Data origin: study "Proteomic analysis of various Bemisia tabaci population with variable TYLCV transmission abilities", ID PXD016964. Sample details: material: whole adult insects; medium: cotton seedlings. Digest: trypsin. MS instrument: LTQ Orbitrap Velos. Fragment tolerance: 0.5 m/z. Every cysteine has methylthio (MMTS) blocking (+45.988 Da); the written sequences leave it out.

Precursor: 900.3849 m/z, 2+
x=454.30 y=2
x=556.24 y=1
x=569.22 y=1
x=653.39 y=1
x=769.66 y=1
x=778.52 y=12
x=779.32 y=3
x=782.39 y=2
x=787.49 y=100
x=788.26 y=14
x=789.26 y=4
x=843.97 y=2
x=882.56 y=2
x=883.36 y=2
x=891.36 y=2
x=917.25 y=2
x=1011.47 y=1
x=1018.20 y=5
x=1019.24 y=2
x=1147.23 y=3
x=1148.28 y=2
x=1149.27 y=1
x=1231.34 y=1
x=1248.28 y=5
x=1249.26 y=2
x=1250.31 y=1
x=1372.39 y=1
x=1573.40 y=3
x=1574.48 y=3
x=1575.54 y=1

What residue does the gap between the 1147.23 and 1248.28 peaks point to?
Taking the difference yields 101.05, in agreement with threonine (T), residue mass 101.05.

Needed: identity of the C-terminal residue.
K, lysine.

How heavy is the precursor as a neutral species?
Result 1798.755 Da; calc: (m/z − 1.00728) × 2.

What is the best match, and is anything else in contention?
ILPDLTETQCADCSAK - very high

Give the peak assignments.
778.52 → y14-18^2
787.49 → y14^2
843.97 → y15^2
1011.47 → b9
1018.20 → y9
1019.24 → y9 isotope
1147.23 → y10
1148.28 → y10 isotope
1248.28 → y11
1249.26 → y11 isotope
1573.40 → y14
1574.48 → y14 isotope

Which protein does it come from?
Uncharacterized protein (BEMITA_LOCUS14127, A0A9P0CFQ6), residues 164 to 179; it is shared, with other genes numbering 1.

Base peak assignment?
That's y14^2 at m/z 787.49, in other words the last 14 residues (PDLTETQCADCSAK), charge 2+.